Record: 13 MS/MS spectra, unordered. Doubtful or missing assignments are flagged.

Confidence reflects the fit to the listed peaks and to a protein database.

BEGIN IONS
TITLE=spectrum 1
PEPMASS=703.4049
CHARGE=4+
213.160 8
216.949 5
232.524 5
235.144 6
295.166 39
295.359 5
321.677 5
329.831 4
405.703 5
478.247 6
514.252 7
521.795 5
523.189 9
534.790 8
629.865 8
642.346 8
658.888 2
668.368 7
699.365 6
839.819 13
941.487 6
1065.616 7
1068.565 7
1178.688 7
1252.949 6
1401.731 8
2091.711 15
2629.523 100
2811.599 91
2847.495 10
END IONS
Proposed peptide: RGHYKGQQIGKVVQVYRKKYVIY - probable
Formula: C131H208N38O31
Intensity explained: 49%
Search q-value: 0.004
Annotation:
  213.160 int VI
  295.166 y2
  321.677 b5^2
  405.703 b7-17^2
  478.247 b8^2
  514.252 b4
  534.790 b9^2
  642.346 b5
  668.368 y5-17
  699.365 b6
  1068.565 b9
  2629.523 b22

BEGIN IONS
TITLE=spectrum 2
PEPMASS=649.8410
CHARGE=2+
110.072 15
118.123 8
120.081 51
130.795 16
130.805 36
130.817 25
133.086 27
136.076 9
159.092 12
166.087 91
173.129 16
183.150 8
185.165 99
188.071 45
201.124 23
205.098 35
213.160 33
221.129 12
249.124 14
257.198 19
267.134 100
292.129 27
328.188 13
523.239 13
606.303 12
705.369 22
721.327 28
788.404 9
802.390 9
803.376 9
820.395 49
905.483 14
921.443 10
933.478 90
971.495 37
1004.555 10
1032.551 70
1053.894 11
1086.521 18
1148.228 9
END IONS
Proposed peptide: LVDPNHSGLVTF - secure
Formula: C59H91N15O18
Intensity explained: 67%
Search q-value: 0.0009
Protein: Alpha-actinin-4 (ACTN4, O43707)
Species: Homo sapiens
Annotation:
  110.072 immonium H
  120.081 immonium F
  166.087 y1
  173.129 int VT-28
  185.165 a2
  201.124 int VT
  213.160 b2
  249.124 y2-18
  267.134 y2
  328.188 b3
  606.303 int PNHSGL
  802.390 b8-18
  803.376 b8-17
  820.395 b8
  905.483 a9
  933.478 b9
  971.495 y9
  1004.555 a10
  1032.551 b10
  1086.521 y10

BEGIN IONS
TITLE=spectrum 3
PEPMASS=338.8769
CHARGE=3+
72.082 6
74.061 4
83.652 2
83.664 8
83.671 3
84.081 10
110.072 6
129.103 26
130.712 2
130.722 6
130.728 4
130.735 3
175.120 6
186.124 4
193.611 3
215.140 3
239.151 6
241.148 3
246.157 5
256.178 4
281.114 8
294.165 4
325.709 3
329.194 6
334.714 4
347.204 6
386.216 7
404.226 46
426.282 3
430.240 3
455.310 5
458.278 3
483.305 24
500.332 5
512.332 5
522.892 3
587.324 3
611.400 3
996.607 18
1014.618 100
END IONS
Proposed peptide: VRIGGKGTAR - secure
Formula: C42H79N17O12
Intensity explained: 68%
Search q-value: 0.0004
Annotation:
  72.082 immonium V
  74.061 immonium T
  84.081 immonium K-17
  175.120 y1
  193.611 y4-18^2
  239.151 b2-17
  246.157 y2
  256.178 b2
  325.709 b7-18^2
  329.194 y3-18
  334.714 b7^2
  347.204 y3
  386.216 y4-18
  404.226 y4
  426.282 b4
  455.310 a5
  458.278 y9^2
  483.305 b5
  611.400 b6
  1014.618 parent

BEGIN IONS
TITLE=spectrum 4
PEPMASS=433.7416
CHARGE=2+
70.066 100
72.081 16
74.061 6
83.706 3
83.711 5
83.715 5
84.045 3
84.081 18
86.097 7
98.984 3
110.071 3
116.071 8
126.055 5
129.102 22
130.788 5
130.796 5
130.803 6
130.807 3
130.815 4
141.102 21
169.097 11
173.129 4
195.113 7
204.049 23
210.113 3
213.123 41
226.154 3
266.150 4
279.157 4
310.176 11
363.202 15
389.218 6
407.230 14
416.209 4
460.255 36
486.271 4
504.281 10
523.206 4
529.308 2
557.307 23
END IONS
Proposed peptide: not identified

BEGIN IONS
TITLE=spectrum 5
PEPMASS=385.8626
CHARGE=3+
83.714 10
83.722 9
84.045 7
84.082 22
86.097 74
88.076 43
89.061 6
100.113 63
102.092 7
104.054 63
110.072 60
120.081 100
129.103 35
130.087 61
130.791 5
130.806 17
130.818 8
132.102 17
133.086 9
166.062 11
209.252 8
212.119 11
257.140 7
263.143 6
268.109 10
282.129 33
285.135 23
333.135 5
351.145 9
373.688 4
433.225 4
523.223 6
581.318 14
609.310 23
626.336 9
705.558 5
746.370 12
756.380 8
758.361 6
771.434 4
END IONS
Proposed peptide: FHIRDSHML - probable
Formula: C51H78N16O13S
Intensity explained: 44%
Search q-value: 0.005
Protein: Bridge-like lipid transfer protein family member 3B (BLTP3B, A0JNW5)
Species: Homo sapiens
Annotation:
  86.097 immonium L/I
  104.054 immonium M
  110.072 immonium H
  120.081 immonium F
  132.102 y1
  257.140 a2
  263.143 y2
  285.135 b2
  756.380 b6
  758.361 y6

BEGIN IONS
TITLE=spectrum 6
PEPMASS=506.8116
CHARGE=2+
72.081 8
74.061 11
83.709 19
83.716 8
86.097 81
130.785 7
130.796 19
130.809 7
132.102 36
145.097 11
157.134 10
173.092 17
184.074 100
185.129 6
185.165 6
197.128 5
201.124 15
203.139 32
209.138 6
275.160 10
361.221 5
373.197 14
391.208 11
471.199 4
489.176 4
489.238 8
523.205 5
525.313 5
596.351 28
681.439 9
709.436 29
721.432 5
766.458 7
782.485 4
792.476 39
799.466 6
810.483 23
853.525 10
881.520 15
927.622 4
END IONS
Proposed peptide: APRTVALTAL - probable
Formula: C45H81N13O13
Intensity explained: 58%
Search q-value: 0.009
Protein: HLA class II histocompatibility antigen, DP beta 1 chain (HLA-DPB1, P04440)
Species: Homo sapiens
Annotation:
  72.081 immonium V
  74.061 immonium T
  86.097 immonium L/I
  132.102 y1
  145.097 int TA-28
  173.092 int TA
  185.129 y2-18
  201.124 int TV
  203.139 y2
  525.313 b5
  596.351 b6
  681.439 a7
  709.436 b7
  782.485 a8
  792.476 b8-18
  810.483 b8
  853.525 a9
  881.520 b9

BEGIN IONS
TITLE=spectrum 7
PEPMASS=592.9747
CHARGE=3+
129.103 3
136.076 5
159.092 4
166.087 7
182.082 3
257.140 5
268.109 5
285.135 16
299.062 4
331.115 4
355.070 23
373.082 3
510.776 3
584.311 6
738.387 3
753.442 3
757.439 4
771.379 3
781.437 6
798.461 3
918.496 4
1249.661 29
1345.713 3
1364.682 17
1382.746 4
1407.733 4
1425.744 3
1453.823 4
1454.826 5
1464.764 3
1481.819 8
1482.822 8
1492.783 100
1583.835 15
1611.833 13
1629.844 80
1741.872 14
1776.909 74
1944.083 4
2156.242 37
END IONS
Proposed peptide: FHKDWQRRVATWF - secure
Formula: C85H117N25O18
Intensity explained: 69%
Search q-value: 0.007
Protein: Large ribosomal subunit protein eL13 (RPL13, P26373)
Species: Homo sapiens
Annotation:
  159.092 immonium W
  166.087 y1
  257.140 a2
  285.135 b2
  738.387 y11-17^2
  918.496 y7-17
  1249.661 y9
  1364.682 y10
  1407.733 b11-18
  1425.744 b11
  1492.783 y11
  1583.835 a12
  1611.833 b12
  1629.844 y12
  1776.909 parent

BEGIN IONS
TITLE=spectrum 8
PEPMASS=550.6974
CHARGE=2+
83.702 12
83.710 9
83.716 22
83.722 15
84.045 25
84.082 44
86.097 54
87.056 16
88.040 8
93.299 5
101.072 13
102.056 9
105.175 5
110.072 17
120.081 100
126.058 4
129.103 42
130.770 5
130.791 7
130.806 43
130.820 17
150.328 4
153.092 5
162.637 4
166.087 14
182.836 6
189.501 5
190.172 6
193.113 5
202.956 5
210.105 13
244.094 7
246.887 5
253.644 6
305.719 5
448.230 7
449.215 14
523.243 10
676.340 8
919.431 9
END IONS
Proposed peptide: no peptide assigned

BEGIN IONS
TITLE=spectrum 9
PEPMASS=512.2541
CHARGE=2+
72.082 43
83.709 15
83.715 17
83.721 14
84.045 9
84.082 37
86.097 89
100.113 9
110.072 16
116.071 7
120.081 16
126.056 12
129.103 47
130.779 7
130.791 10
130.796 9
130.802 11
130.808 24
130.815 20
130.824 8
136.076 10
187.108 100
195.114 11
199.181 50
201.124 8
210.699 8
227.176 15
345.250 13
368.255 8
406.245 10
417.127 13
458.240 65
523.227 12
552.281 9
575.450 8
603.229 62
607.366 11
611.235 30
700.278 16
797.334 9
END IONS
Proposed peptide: no peptide assigned

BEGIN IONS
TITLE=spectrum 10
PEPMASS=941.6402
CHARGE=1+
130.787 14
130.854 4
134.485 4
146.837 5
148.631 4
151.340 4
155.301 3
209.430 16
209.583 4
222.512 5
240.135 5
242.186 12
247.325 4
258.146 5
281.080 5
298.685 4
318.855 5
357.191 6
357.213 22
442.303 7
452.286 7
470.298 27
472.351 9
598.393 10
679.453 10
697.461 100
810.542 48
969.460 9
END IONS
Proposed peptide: GSIVLKVLI - probable
Formula: C45H84N10O11
Intensity explained: 72%
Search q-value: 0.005
Protein: Actin-related protein 2/3 complex subunit 5 (ARPC5, O15511)
Species: Homo sapiens
Annotation:
  242.186 int LK
  258.146 b3
  357.213 b4
  442.303 a5
  452.286 b5-18
  470.298 b5
  472.351 y4
  598.393 b6
  679.453 b7-18
  697.461 b7
  810.542 b8

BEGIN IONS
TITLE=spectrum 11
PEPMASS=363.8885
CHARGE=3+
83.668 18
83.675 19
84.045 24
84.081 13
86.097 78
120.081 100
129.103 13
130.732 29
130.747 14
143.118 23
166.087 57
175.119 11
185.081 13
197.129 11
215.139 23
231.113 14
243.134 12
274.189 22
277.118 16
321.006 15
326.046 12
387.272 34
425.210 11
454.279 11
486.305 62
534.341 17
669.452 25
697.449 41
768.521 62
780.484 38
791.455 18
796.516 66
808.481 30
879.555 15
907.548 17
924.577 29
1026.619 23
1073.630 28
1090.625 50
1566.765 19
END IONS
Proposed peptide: GRKKQVVQF - favoured
Annotation:
  84.045 immonium Q-17
  84.081 immonium K-17
  120.081 immonium F
  166.087 y1
  277.118 y2-17
  454.279 b8-17^2
  669.452 a6
  697.449 b6
  768.521 a7
  796.516 b7
  907.548 b8-17
  924.577 b8

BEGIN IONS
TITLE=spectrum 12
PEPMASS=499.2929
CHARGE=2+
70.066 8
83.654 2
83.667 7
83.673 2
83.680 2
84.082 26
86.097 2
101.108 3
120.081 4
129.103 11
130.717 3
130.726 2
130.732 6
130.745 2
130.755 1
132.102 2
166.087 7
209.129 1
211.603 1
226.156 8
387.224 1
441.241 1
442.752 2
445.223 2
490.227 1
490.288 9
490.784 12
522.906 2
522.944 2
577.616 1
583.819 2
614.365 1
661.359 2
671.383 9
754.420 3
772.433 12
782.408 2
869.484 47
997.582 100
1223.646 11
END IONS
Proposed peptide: KPTGARPSAL - secure
Formula: C43H76N14O13
Intensity explained: 76%
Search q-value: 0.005
Protein: WD repeat-containing protein 46 (WDR46, O15213)
Species: Homo sapiens
Annotation:
  70.066 immonium P
  84.082 immonium K-17
  86.097 immonium L/I
  101.108 a1
  132.102 y1
  209.129 b2-17
  226.156 b2
  387.224 y4
  490.288 parent-18^2
  490.784 parent-17^2
  614.365 y6
  671.383 y7
  754.420 y8-18
  772.433 y8
  869.484 y9
  997.582 parent

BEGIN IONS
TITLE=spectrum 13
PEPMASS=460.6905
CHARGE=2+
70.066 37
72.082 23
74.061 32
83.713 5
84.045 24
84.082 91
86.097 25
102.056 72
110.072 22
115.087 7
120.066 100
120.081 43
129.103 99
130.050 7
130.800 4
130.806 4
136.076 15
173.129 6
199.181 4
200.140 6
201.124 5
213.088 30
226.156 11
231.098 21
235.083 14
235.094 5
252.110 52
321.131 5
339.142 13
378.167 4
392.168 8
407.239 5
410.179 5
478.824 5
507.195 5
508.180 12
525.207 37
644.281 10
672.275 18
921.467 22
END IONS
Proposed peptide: NHSADFET - secure
Formula: C38H53N11O16
Intensity explained: 54%
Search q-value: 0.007
Protein: Actin-related protein 2 (ACTR2, P61160)
Species: Homo sapiens
Annotation:
  74.061 immonium T
  84.045 immonium E-18
  102.056 y1-18
  110.072 immonium H
  120.066 y1
  120.081 immonium F
  231.098 y2-18
  235.083 b2-17
  252.110 b2
  321.131 b3-18
  339.142 b3
  378.167 y3-18
  392.168 b4-18
  410.179 b4
  507.195 b5-18
  508.180 b5-17
  525.207 b5
  644.281 a6
  672.275 b6

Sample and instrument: The sample was sourced from Homo sapiens. The study sought tumor-specific antigens for an anti-leukemia vaccine by deep profiling of MHC class I-presented peptides from primary acute myeloid leukemia samples of 19 patients. Immunopeptidomes were searched against personalized canonical proteomes derived from each patient's RNA sequencing. One patient sample was expanded as a xenograft tumor in immunodeficient mice. The spectra come from peptides that were not subjected to protease digestion. Instrument for these spectra: Q Exactive HF.